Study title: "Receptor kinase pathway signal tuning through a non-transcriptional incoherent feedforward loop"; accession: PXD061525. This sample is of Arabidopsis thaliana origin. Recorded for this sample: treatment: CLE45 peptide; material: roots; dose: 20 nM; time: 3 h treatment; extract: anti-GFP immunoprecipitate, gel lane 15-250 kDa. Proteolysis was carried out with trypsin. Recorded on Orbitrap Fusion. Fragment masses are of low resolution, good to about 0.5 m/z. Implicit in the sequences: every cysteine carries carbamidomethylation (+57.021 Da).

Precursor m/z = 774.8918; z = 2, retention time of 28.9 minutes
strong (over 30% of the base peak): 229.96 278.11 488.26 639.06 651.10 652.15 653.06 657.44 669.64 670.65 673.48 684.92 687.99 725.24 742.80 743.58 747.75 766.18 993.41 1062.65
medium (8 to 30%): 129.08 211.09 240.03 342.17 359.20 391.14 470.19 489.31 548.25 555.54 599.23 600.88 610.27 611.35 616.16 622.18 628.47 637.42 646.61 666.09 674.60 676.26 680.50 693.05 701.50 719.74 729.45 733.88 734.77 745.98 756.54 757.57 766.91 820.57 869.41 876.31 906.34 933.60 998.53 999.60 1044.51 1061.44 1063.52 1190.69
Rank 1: NDEKELM[+15.9949]GKPLMK [99%]
Molecular formula: C65H113N17O22S2
Monoisotopic mass: 1547.7688 Da
Mass error: +0.2 ppm
Share of listed intensity explained: 33%
Bonds covered: 8 of 12
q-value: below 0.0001
Annotated peaks:
488.26  y4
229.96  b2
278.11  y2
766.18  precursor-H2O++
1062.65  y9
673.48  y6
933.60  y8 or b8
129.08  y1-H2O
876.31  b7
820.57  y7
729.45  b6
616.16  b5 or y5
599.23  b5-NH3
1063.52  y9 isotope
359.20  b3
1044.51  b9-NH3 or y9-H2O
489.31  y4 isotope
1190.69  y10
1061.44  b9
470.19  b4-NH3
342.17  b3-NH3
391.14  y3